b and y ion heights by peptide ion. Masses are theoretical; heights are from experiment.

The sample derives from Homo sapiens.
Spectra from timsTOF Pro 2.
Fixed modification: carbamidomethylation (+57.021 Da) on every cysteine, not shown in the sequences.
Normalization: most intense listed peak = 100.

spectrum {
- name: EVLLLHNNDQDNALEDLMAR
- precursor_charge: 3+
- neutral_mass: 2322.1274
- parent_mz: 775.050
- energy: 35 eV
1589.792 → 49 <b14>
1147.541 → 26 <y10>
1048.542 → 26 <b9>
1048.016 → 35 <y18^2+>
1039.497 → 34 <b18^2+>
1032.514 → 38 <y9>
991.473 → 37 <y17^2+>
933.515 → 34 <b8>
918.471 → 31 <y8>
847.434 → 48 <y7>
809.860 → 41 <y14^2+>
738.857 → 80 <b13^2+>
734.350 → 100 <y6>
705.429 → 37 <b6>
703.339 → 81 <b12^2+>
638.304 → 34 <y11^2+>
605.308 → 58 <y5>
588.804 → 63 <b10^2+>
568.370 → 24 <b5>
490.281 → 37 <y4>
455.286 → 34 <b4>
342.202 → 50 <b3>
246.156 → 48 <y2>
}

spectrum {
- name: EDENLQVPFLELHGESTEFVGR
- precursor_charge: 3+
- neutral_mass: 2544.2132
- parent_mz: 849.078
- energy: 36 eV
1185.579 → 75 <b10>
1157.547 → 52 <b20^2+>
1086.558 → 91 <y19^2+>
981.464 → 43 <y9>
972.994 → 100 <y17^2+>
925.426 → 84 <b8>
908.965 → 71 <y16^2+>
859.431 → 53 <y15^2+>
828.373 → 29 <b7>
811.396 → 47 <b14^2+>
810.904 → 46 <y14^2+>
737.370 → 63 <y13^2+>
729.305 → 31 <b6>
708.367 → 68 <y6>
601.246 → 35 <b5>
488.162 → 61 <b4>
398.203 → 48 <y7^2+>
}

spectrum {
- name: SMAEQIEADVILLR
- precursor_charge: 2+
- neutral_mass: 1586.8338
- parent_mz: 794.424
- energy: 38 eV
1413.729 → 7 <b13>
1369.769 → 52 <y12>
1298.731 → 50 <y11>
1187.561 → 15 <b11>
1169.689 → 17 <y10>
1041.630 → 95 <y9>
975.409 → 40 <b9>
928.546 → 71 <y8>
860.382 → 29 <b8>
799.504 → 39 <y7>
789.345 → 30 <b7>
728.466 → 48 <y6>
660.302 → 17 <b6>
613.440 → 32 <y5>
547.218 → 45 <b5>
514.371 → 49 <y4>
419.159 → 91 <b4>
401.287 → 90 <y3>
290.117 → 86 <b3>
288.203 → 60 <y2>
219.080 → 100 <b2>
}

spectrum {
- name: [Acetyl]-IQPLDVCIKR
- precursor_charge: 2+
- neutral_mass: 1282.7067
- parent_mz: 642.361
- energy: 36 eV
1000.561 → 100 <y8>
903.508 → 36 <y7>
790.424 → 35 <y6>
494.297 → 50 <b4>
381.213 → 45 <b3>
284.160 → 39 <b2>
}

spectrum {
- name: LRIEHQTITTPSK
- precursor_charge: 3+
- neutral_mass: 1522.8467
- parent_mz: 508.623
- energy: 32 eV
878.484 → 29 <b7>
875.483 → 25 <y8>
777.437 → 43 <b6>
747.425 → 17 <y7>
649.378 → 99 <b5>
646.377 → 38 <y6>
597.336 → 68 <b10^2+>
546.812 → 18 <b9^2+>
533.293 → 27 <y5>
512.319 → 39 <b4>
496.288 → 100 <b8^2+>
439.746 → 54 <b7^2+>
432.245 → 60 <y4>
389.222 → 46 <b6^2+>
331.198 → 35 <y3>
325.193 → 74 <b5^2+>
270.192 → 39 <b2>
234.145 → 61 <y2>
}

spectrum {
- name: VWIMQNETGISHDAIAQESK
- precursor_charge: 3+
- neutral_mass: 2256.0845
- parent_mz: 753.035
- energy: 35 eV
1599.761 → 29 <y15>
1356.675 → 4 <y13>
1255.628 → 18 <y12>
1198.606 → 23 <y11>
1085.522 → 17 <y10>
1079.515 → 41 <y19^2+>
1059.493 → 26 <b9>
998.490 → 15 <y9>
986.476 → 34 <y18^2+>
929.934 → 40 <y17^2+>
864.413 → 80 <y16^2+>
861.431 → 21 <y8>
800.384 → 48 <y15^2+>
791.870 → 56 <b14^2+>
772.381 → 29 <b6>
756.351 → 22 <b13^2+>
746.404 → 36 <y7>
678.841 → 59 <y13^2+>
675.367 → 24 <y6>
658.338 → 6 <b5>
628.318 → 50 <y12^2+>
562.283 → 29 <y5>
530.280 → 29 <b4>
491.246 → 36 <y4>
399.239 → 15 <b3>
363.187 → 47 <y3>
286.155 → 100 <b2>
234.145 → 32 <y2>
}

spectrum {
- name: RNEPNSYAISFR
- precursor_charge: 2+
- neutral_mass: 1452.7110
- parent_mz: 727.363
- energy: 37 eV
1297.617 → 22 <y11>
1183.574 → 33 <y10>
1132.538 → 22 <b10>
1054.532 → 31 <y9>
1045.506 → 51 <b9>
932.422 → 11 <b8>
756.404 → 52 <y6>
698.322 → 80 <b6>
593.341 → 100 <y5>
409.219 → 23 <y3>
}

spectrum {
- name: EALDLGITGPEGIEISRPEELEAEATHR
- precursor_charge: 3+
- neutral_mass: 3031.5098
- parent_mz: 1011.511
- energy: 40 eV
1429.706 → 74 <b27^2+>
1361.177 → 50 <b26^2+>
1360.180 → 50 <y25^2+>
1302.667 → 44 <y24^2+>
1246.125 → 55 <y23^2+>
1217.614 → 41 <y22^2+>
1161.072 → 31 <y21^2+>
1110.573 → 52 <b21^2+>
1110.548 → 100 <y20^2+>
1096.552 → 72 <b11>
1082.037 → 51 <y19^2+>
968.990 → 36 <y17^2+>
819.416 → 73 <y14^2+>
813.435 → 8 <b8>
762.874 → 53 <y13^2+>
712.388 → 48 <b7>
599.304 → 9 <b6>
542.282 → 59 <b5>
429.198 → 36 <b4>
}

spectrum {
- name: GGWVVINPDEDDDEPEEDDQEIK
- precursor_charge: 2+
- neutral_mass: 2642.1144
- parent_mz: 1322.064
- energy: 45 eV
823.446 → 60 <b8>
726.393 → 20 <b7>
612.350 → 47 <b6>
499.266 → 71 <b5>
400.198 → 100 <b4>
}

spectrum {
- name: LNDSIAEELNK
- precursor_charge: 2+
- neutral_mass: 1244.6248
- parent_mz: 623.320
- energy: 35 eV
1132.548 → 57 <y10>
1018.505 → 27 <y9>
903.478 → 50 <y8>
872.400 → 46 <b8>
816.446 → 36 <y7>
743.357 → 22 <b7>
703.362 → 65 <y6>
632.325 → 100 <y5>
614.314 → 14 <b6>
503.282 → 46 <y4>
430.193 → 31 <b4>
374.240 → 58 <y3>
343.161 → 51 <b3>
261.156 → 25 <y2>
}

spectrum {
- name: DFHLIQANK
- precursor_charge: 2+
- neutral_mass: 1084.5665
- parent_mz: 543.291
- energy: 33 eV
825.425 → 24 <b7>
823.478 → 24 <y7>
754.388 → 25 <b6>
686.420 → 100 <y6>
626.330 → 29 <b5>
573.336 → 27 <y5>
513.246 → 50 <b4>
460.251 → 16 <y4>
400.162 → 19 <b3>
332.193 → 32 <y3>
261.156 → 46 <y2>
}

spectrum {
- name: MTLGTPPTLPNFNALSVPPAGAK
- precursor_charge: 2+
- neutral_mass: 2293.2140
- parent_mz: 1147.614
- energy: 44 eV
1382.743 → 56 <y14>
912.486 → 100 <b9>
799.402 → 58 <b8>
540.314 → 68 <y6>
504.249 → 75 <b5>
}

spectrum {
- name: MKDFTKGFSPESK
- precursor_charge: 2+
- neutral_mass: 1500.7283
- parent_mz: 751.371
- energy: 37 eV
1242.600 → 53 <y11>
980.505 → 57 <y9>
879.457 → 51 <y8>
751.381 → 100 <b6>
751.362 → 68 <y7>
694.341 → 35 <y6>
522.238 → 46 <b4>
}